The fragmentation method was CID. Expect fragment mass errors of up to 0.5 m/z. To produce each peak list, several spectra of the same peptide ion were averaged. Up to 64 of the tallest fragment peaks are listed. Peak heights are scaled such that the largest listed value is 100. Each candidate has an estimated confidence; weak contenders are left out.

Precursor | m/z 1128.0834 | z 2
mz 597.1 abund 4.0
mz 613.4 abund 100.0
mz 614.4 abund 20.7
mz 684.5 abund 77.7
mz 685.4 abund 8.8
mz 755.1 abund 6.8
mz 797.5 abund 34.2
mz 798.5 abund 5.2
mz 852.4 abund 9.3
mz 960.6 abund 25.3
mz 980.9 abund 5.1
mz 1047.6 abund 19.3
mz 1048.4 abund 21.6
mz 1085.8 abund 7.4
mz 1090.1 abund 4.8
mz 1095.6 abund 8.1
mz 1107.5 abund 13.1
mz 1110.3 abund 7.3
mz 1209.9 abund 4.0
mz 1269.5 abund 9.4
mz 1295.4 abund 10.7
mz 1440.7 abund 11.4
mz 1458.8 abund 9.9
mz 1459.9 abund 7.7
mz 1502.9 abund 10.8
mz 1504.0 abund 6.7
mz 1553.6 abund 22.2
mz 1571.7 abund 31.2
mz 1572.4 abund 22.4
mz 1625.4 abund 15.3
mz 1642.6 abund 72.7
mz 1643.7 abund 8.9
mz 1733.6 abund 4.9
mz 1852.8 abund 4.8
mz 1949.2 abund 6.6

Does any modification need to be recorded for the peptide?
The answer is no.

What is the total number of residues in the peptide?
Number of residues: 19.

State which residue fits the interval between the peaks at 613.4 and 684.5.
The interval measures 71.1 and matches alanine (A), residue mass 71.0.

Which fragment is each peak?
613.4 -> y5, 684.5 -> y6, 797.5 -> y7, 960.6 -> y8, 1047.6 -> y9, 1502.9 -> y13, 852.4 -> b7, 1095.6 -> b9, 1295.4 -> b11, 1458.8 -> b12, 1571.7 -> b13, 1642.6 -> b14, 1852.8 -> b16, 1440.7 -> b12-H2O, 1553.6 -> b13-H2O, 1949.2 -> b17-NH3, 614.4 -> y5 isotope, 685.4 -> y6 isotope, 798.5 -> y7 isotope, 1459.9 -> b12 isotope, 1504.0 -> y13 isotope, 1643.7 -> b14 isotope

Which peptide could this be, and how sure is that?
LDFFTEVQDLSYLAPLLDR [0.99]

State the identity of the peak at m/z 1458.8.
Assignment for m/z 1458.8: b12, i.e. the first 12 residues (LDFFTEVQDLSY), charge 1+.

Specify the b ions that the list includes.
b7, b9, b11, b12, b13, b14 and b16.

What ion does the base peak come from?
Peak m/z 613.4 -> y5: the last 5 residues (PLLDR), charge 1+.